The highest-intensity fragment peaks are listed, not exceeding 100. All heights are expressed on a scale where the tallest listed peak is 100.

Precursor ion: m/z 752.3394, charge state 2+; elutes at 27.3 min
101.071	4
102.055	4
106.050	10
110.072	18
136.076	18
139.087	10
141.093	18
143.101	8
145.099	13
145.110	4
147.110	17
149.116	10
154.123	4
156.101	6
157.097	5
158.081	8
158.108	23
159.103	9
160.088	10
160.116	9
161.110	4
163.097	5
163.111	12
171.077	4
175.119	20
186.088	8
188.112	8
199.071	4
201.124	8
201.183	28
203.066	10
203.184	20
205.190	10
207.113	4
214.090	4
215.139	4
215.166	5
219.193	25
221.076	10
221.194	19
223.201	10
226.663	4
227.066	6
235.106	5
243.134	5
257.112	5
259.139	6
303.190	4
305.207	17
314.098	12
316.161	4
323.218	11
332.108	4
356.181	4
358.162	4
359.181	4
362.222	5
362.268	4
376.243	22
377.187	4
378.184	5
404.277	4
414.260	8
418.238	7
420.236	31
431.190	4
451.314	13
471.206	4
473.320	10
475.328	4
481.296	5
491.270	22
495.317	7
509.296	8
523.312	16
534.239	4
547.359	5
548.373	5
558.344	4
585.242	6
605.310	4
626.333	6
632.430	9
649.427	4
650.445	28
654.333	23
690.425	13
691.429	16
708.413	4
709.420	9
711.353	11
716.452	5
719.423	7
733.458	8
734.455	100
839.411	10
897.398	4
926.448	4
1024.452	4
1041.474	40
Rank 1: (itraq8)-DAYGQSDIEDS
Confidence: near certain
PTMs: an iTRAQ 8-plex tag on the N-terminus | Monoisotopic mass: 1502.6680 Da | Error: -2.5 ppm | Explained intensity: 22% | Termini: one end was not made by the enzyme
Matched peaks: 101.071 imm. Q, 102.055 imm. E, 106.050 y1, 136.076 imm. Y, 203.066 y2-H2O, 221.076 y2, 305.207 intact tag, 332.108 y3-H2O, 420.236 b1, 491.270 b2, 626.333 a3, 654.333 b3, 711.353 b4, 839.411 b5, 926.448 b6, 1024.452 b7-NH3, 1041.474 b7

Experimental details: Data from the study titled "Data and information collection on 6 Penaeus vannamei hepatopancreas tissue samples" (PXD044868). Species of origin: Penaeus vannamei. Sample details: material: hepatopancreas; treatment: white spot syndrome virus infection; time: 12 h post infection. Protein digestion was performed with trypsin. Spectrometer: Q Exactive HF.